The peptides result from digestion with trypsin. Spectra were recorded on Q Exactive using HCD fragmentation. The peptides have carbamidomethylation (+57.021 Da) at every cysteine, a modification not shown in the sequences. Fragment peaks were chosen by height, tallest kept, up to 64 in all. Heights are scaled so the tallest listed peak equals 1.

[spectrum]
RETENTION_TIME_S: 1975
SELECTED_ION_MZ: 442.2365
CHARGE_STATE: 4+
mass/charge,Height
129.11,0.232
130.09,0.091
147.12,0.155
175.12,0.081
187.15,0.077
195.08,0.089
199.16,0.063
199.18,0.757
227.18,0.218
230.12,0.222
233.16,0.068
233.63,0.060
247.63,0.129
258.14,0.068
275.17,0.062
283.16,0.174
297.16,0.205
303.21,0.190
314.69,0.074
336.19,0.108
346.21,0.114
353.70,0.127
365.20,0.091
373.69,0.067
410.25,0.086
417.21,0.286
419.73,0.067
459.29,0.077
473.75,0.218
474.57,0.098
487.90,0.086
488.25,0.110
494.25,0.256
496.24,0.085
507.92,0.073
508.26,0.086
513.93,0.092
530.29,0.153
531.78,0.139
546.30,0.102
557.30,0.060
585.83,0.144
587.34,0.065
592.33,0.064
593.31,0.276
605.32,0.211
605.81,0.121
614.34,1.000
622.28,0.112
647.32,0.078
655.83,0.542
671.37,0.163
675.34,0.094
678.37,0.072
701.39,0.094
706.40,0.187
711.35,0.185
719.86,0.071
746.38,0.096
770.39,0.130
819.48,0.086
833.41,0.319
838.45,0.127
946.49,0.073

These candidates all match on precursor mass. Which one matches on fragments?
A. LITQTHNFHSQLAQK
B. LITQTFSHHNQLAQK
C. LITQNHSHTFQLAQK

B; LITQTFSHHNQLAQK.

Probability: 90%
Interpreted peaks:
147.12  y1
227.18  b2
258.14  y2-NH3
275.17  y2
346.21  y3
419.73  y7 2+
459.29  y4
488.25  y8 2+
513.93  y13 3+
531.78  y9 2+
647.32  y11-NH3 2+
655.83  y11 2+
701.39  y6
711.35  y12-NH3 2+
719.86  y12 2+
770.39  y13 2+
838.45  y7
Probably mixed in: ARHEVLLISAEQDKR [z=4] - y2 303.21, b3 365.20, b4 494.25, y4 546.30, b5 593.31, y5 675.34, b6 706.40, y6 746.38, b7 819.48, y7 833.41, y8 946.49